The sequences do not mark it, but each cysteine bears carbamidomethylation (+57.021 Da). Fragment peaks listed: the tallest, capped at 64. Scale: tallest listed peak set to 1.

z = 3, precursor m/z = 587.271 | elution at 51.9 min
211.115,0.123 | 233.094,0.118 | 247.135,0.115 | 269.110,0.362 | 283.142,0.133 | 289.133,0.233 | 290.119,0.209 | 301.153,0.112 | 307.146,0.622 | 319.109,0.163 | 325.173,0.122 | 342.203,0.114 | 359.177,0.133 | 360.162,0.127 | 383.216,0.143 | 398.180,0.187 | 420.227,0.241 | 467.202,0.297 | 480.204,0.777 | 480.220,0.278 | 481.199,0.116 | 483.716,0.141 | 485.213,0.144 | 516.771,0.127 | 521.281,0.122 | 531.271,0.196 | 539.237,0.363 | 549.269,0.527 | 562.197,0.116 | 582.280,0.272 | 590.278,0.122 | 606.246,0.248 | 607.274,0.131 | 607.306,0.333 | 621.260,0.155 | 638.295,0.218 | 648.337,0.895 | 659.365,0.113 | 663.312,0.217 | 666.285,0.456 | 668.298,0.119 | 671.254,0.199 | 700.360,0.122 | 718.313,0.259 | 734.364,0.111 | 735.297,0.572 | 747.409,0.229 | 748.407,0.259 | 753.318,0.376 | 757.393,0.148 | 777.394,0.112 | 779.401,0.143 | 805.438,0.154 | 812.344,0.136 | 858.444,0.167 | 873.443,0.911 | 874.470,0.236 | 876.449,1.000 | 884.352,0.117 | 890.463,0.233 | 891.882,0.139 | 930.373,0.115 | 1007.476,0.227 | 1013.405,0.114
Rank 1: HMPNWSMEVVELCK
Match confidence: very strong, 99%
Next best: none found
Modifications: only the fixed ones; Molecular formula: C76H118N20O22S3; Calculated mass: 1758.7892 Da; Backbone bonds with an ion: 10 of 13; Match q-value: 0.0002; Neutral mass: 1758.791 Da; Order not shown by the fragments: H1-M2, P3-N4, C13-K14
What each peak is: 269.110 [b2] | 289.133 [y2-18] | 290.119 [y2-17] | 307.146 [y2] | 342.203 [int VEL] | 360.162 [int MEV] | 398.180 [int PNW] | 420.227 [y3] | 480.204 [b4] | 485.213 [int PNWS] | 549.269 [y4] | 648.337 [y5] | 666.285 [b5] | 735.297 [b6-18] | 747.409 [y6] | 753.318 [b6] | 858.444 [y7-18] | 876.449 [y7] | 884.352 [b7] | 1007.476 [y8] | 1013.405 [b8]

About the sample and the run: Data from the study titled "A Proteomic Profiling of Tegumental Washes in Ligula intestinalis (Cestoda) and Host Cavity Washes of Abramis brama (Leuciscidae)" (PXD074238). Conditions of this sample: extract: PBS wash with protease inhibitors. Proteins were proteolysed with trypsin. The spectra were recorded on timsTOF Pro.